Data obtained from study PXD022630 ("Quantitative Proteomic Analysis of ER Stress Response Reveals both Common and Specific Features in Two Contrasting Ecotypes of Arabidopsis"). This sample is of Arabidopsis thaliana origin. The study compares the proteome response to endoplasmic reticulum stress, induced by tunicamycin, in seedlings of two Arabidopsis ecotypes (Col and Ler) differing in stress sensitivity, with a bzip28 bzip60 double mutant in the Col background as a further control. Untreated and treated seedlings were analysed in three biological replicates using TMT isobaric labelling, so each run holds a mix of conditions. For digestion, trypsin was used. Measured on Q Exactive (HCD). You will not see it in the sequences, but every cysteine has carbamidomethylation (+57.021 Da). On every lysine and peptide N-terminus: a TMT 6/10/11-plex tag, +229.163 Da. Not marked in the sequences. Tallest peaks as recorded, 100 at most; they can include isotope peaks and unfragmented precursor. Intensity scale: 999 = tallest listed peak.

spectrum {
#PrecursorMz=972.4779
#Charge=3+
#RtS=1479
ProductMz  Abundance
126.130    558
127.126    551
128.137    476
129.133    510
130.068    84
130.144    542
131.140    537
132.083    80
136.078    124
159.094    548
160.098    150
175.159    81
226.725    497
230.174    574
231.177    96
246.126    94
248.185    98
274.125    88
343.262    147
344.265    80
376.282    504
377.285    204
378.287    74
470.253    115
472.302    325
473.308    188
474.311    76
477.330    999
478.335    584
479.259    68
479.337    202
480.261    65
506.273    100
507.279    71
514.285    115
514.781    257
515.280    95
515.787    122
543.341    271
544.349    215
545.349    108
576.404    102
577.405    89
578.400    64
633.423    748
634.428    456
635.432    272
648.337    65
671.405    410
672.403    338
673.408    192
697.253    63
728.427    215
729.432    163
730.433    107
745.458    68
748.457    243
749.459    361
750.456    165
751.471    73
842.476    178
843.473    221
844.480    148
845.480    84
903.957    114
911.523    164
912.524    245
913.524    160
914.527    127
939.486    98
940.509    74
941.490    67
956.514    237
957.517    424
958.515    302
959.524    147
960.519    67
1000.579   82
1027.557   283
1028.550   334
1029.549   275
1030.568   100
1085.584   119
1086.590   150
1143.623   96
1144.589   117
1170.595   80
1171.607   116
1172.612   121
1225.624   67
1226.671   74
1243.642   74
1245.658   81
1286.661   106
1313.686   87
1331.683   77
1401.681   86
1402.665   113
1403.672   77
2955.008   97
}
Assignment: LEAQGNNAGGTSWDDGSDYDGVTK - 0.99
Theoretical neutral mass: 2914.3623 Da; Mass error: +17.0 ppm; Explained intensity: 67%; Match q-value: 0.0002; Stretches of unproven order: G9-D15, G16-D18
Matched peaks: 376.282 is y1+ | 477.330 is y2+ | 576.404 is y3+ | 633.423 is y4+ | 748.457 is y5+ | 911.523 is y6+ | 1170.595 is y9+ | 343.262 is b1+ | 472.302 is b2+ | 543.341 is b3+ | 671.405 is b4+ | 728.427 is b5+ | 842.476 is b6+ | 956.514 is b7+ | 1027.557 is b8+ | 939.486 is b7-NH3+ | 1225.624 is b11-NH3+ | 246.126 is int SW-CO | 274.125 is int SW | 136.078 is Imm-Y | 159.094 is Imm-W | 230.174 is whole tag | 126.130 is reporter | 127.126 is reporter | 128.137 is reporter | 129.133 is reporter | 130.144 is reporter | 131.140 is reporter | 160.098 is Imm-W M+1 | 231.177 is whole tag M+1 | 377.285 is y1+ M+1 | 378.287 is y1+ M+2 | 473.308 is b2+ M+1 | 474.311 is b2+ M+2 | 478.335 is y2+ M+1 | 479.337 is y2+ M+2 | 634.428 is y4+ M+1 | 635.432 is y4+ M+2 | 672.403 is b4+ M+1 | 673.408 is b4+ M+2 | 729.432 is b5+ M+1 | 730.433 is b5+ M+2 | 1028.550 is b8+ M+1 | 1029.549 is b8+ M+2 | 1030.568 is b8+ M+3 | 1171.607 is y9+ M+1 | 1172.612 is y9+ M+2